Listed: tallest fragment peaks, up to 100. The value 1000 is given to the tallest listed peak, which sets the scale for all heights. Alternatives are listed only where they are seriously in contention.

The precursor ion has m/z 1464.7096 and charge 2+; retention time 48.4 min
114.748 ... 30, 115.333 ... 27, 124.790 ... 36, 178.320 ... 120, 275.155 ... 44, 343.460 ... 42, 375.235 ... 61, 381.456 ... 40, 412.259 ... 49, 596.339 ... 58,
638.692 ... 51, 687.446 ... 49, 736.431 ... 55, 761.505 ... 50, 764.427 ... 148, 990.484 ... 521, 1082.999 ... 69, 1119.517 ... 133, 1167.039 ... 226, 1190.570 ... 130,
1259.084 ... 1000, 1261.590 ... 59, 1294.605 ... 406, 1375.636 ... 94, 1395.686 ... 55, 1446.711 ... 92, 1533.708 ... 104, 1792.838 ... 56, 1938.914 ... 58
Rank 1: LGGIAPSPAPSSTSTASANAAEPSSSQESLR 90%
Modified residues: none | Mass error: -2.1 ppm | Intensity explained: 85% | Backbone bonds with an ion: 12 of 30 | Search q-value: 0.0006 | Residues whose order the peaks leave open: L1-I4, P6-S7, P8-A9, P10-T13, S14-A16, S17-A18, P23-E28, S29-R31
Fragment annotation: 375.24 y3+, 412.26 b5+, 596.34 b7+, 736.43 a9+, 764.43 b9+, 990.48 y9+, 1083.00 y22++, 1119.52 y10+, 1167.04 y24++, 1190.57 y11+, 1259.08 y26++, 1261.59 y12+, 1294.61 y27++, 1375.64 y13+, 1395.69 b16+, 1533.71 y15+, 1792.84 y18+, 1938.91 b22+

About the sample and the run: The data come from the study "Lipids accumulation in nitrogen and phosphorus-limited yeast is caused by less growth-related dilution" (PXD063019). Species listed for the study: Yarrowia lipolytica and Rhodotorula toruloides. Experimental condition: strain: IFO0880; material: cells; method: label-free data-dependent acquisition, Orbitrap Fusion Lumos. The peptides come from proteins digested with trypsin. Ion dissociation was performed by HCD.